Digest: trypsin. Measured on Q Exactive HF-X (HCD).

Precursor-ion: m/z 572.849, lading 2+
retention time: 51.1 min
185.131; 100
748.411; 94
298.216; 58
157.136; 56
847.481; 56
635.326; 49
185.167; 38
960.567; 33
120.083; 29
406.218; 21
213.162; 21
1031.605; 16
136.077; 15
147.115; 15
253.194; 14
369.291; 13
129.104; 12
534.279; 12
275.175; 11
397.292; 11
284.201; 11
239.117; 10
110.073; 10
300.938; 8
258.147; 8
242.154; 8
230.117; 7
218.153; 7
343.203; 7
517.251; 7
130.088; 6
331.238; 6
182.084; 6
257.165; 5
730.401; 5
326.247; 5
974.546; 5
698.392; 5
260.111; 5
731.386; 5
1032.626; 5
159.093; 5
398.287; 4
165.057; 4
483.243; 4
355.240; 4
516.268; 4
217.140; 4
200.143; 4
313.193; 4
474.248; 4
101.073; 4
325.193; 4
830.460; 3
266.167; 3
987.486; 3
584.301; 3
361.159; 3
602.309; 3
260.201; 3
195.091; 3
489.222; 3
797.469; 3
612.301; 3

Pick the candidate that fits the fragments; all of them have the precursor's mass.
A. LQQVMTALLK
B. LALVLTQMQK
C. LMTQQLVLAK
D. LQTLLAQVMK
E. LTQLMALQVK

The answer is B, LALVLTQMQK.

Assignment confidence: 99%
Matched peaks: 147.115 y1, 275.175 y2, 406.218 y3, 534.279 y4, 635.326 y5, 748.411 y6, 847.481 y7, 960.567 y8, 1031.605 y9, 185.131 b2, 298.216 b3, 129.104 y1-H2O, 130.088 y1-NH3, 257.165 y2-H2O, 258.147 y2-NH3, 516.268 y4-H2O, 517.251 y4-NH3, 730.401 y6-H2O, 731.386 y6-NH3, 830.460 y7-NH3, 157.136 a2, 185.167 int. LV-CO, 213.162 int. LV, 230.117 int. TQ, 260.111 int. QM, 284.201 int. ALV, 325.193 int. LTQ-H2O, 326.247 int. LVL, 343.203 int. LTQ, 361.159 int. TQM, 474.248 int. LTQM, 489.222 int. TQMQ, 101.073 immonium Q